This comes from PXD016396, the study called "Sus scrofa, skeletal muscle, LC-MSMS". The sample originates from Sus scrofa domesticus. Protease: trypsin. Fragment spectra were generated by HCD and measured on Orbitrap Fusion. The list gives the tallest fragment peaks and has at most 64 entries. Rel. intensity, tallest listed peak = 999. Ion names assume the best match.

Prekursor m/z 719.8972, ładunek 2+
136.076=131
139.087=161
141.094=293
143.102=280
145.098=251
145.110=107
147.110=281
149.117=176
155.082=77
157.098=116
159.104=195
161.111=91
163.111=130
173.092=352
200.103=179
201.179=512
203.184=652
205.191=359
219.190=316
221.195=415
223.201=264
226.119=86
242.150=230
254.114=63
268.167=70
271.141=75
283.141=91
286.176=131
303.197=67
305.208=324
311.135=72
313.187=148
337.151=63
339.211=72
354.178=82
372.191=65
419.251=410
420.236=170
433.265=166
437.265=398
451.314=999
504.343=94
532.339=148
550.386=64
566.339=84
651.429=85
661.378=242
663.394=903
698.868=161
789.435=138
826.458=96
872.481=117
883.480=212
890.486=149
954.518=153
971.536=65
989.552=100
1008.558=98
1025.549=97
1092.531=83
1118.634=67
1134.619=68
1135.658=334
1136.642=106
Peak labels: 451.314 [y1 +K[iTRAQ8plex]], 566.339 [y2 +D], 663.394 [y3 +P], 826.458 [y4 +Y], 883.480 [y5 +G], 954.518 [y6 +A], 1025.549 [y7 +A], 173.092 [b2 +TA], 286.176 [b3 +I], 155.082 [b2-H2O], 268.167 [b3-H2O], 145.098 [a2], 200.103 [AAG internal], 271.141 [QAA internal], 313.187 [AIQ internal], 136.076 [immonium Y]
Assignment: TAIQAAGYPDK[iTRAQ8plex] [99%]
Calculated mass: 1437.7770 Da
Matched intensity: 31%
Cleavages seen: 9 of 10
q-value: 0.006
Precursor neutral mass: 1437.780 Da